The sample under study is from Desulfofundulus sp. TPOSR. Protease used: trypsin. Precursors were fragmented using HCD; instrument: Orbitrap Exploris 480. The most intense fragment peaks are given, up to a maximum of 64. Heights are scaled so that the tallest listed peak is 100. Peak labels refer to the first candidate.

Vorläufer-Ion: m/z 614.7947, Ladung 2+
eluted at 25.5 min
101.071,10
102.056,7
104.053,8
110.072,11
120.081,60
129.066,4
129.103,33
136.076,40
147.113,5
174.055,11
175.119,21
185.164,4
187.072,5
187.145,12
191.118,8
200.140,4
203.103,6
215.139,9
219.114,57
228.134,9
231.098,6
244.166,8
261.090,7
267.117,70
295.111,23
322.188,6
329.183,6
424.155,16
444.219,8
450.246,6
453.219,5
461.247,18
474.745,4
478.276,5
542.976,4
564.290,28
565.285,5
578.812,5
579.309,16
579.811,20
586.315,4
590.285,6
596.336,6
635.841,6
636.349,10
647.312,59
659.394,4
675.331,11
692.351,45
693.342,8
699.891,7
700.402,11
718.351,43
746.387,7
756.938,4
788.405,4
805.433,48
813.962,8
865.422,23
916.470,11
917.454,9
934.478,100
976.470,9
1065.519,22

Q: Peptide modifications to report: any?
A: No, nothing to report.

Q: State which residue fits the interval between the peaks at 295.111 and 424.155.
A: Delta = 129.044; match: glutamate (E) (residue mass 129.043).

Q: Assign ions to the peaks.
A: imm. Q 101.071 | imm. E 102.056 | imm. M 104.053 | imm. F 120.081 | imm. Y 136.076 | y_1 175.119 | internal ME 261.090 | a_2 267.117 | b_2 295.111 | y_2 322.188 | b_3 424.155 | y_3 450.246 | y_4 564.290 | y_5-NH3 675.331 | y_5 692.351 | y_6-NH3 788.405 | y_6 805.433 | y_7-H2O 916.470 | y_7-NH3 917.454 | y_7 934.478 | y_8 1065.519

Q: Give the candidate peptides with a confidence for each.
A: {"YMELQNQFR": "99%"}

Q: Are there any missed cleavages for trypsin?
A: It has none.

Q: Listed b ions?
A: b2 and b3.